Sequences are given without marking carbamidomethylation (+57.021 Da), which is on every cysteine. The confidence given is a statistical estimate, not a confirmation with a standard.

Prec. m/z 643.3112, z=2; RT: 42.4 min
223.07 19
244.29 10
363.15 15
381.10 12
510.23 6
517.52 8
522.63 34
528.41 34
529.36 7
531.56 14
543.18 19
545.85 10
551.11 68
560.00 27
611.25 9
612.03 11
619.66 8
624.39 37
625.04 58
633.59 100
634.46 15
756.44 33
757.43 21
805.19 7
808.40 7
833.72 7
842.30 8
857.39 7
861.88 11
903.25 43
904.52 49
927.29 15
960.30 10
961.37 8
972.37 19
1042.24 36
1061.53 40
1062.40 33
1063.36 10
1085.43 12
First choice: SLLDGM(+15.99)FFDPK
Reliability: confident, 99%
Modified residues: oxidation on M6
Calculated monoisotopic mass: 1284.6060 Da
Bonds covered: 5 of 10
From protein: DNA-directed RNA polymerase subunit beta (rpoB, A0A136WDM8)
Protein positions: 256-266
Organism: Anaerotignum neopropionicum
Ion assignments: {"y2": 244.29, "y7": 857.39, "y8": 972.37, "y9": 1085.43, "y9(2+)": 543.18, "b8": 927.29, "b9": 1042.24}

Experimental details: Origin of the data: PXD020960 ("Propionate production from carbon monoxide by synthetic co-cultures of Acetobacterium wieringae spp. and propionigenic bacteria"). Species in the dataset: Acetobacterium wieringae and Anaerotignum neopropionicum DSM 3847. Sample conditions: strain: Acetobacterium wieringae strain JM + Anaerotignum neopropionicum DSM 3847; material: cell pellet; treatment: carbon monoxide with 20 mM acetate; medium: basal medium with 1 mM formate, 0.1 g/L yeast extract, 20 mM acetate, CO/N2/CO2 (50:30:20) headspace; time: day 4; extract: SDS lysate, in-gel trypsin digest; fraction: gel slice 1. Digested with trypsin. Acquired on LTQ Orbitrap with CID. The fragment scans are low resolution (about ±0.5 m/z).